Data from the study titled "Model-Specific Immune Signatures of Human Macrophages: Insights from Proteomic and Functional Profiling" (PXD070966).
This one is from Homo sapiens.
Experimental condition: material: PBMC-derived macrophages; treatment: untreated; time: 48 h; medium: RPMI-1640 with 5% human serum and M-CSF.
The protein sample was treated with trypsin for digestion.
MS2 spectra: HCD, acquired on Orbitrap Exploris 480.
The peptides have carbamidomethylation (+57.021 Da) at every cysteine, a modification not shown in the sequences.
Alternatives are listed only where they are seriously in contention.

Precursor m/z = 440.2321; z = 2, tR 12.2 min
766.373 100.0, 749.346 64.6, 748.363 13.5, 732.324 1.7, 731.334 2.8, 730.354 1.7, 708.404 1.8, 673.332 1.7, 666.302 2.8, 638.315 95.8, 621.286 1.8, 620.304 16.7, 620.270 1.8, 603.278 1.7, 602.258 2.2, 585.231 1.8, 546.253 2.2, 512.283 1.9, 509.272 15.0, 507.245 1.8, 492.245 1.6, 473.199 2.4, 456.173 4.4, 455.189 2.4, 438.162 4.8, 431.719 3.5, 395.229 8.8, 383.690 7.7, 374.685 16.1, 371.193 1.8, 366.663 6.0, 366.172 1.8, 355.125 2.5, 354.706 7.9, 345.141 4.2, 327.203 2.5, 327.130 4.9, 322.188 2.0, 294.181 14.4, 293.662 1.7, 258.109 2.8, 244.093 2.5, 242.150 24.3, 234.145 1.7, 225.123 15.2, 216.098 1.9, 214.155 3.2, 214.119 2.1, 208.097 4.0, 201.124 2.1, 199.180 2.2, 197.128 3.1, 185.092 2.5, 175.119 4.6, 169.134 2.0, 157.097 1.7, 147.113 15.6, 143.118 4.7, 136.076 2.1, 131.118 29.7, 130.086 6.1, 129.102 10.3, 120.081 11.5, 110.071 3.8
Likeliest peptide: IQENTFK
Conf.: 99%
Modifications: none
Theoretical neutral mass: 878.4498 Da
Explained intensity: 78%
From protein: Macrophage scavenger receptor types I and II (MSR1, P21757)
Location: 201-207
Order not shown by the fragments: none
Peak identities: 766.373: y6 | 638.315: y5 | 749.346: y6-NH3 | 242.150: b2 | 620.304: y5-H2O | 374.685: y6-H2O²⁺ | 147.113: y1 | 225.123: b2-NH3 | 509.272: y4 | 294.181: y2 | 748.363: y6-H2O | 120.081: Imm-F | 129.102: y1-H2O | 395.229: y3 | 383.690: y6²⁺ | 130.086: y1-NH3 | 327.130: internal ENT-H2O | 345.141: internal ENT | 431.719: prec-NH3²⁺ | 214.155: a2 | 258.109: internal QE | 244.093: internal EN | 473.199: internal QENT | 216.098: internal NT | 621.286: y5-NH3 | 371.193: b3 | 492.245: y4-NH3